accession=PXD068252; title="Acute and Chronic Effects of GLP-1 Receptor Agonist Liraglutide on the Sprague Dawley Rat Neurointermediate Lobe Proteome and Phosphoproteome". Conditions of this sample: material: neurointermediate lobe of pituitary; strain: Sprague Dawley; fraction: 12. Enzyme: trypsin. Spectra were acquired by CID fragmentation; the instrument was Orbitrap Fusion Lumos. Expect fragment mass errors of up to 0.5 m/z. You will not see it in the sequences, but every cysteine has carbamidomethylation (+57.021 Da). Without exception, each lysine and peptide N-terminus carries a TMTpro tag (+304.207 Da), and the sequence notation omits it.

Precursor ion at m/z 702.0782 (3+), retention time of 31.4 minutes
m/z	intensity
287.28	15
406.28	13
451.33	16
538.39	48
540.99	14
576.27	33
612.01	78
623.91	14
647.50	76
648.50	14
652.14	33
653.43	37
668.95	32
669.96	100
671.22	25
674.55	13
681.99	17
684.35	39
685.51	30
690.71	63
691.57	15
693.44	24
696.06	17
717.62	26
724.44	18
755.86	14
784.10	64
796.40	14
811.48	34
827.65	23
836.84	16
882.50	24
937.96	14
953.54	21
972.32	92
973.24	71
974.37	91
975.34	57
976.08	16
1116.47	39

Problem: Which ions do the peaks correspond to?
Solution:
  406.28 y5++
  451.33 y1+
  538.39 y2+
  540.99 b4++
  576.27 b5++
  612.01 b6++
  647.50 b7++
  653.43 y3+
  681.99 b8-H2O++
  684.35 y11++
  690.71 b8++
  696.06 precursor-H2O+++
  717.62 b9-H2O++
  724.44 y4+
  784.10 b10++
  811.48 y5+
  827.65 b11++
  882.50 y6+
  953.54 y7+

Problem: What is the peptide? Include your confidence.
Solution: KQQSAAASADSK (99%)

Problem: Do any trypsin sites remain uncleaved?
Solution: 1; cleavage was missed after K1.

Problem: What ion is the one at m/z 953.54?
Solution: The peak at m/z 953.54 is assigned to y7+, which represents the last 7 residues (AASADSK), charge 1+.

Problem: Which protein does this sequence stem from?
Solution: Aminoacyl tRNA synthetase complex-interacting multifunctional protein 1 (Aimp1, Q4G079), residues 146 to 157.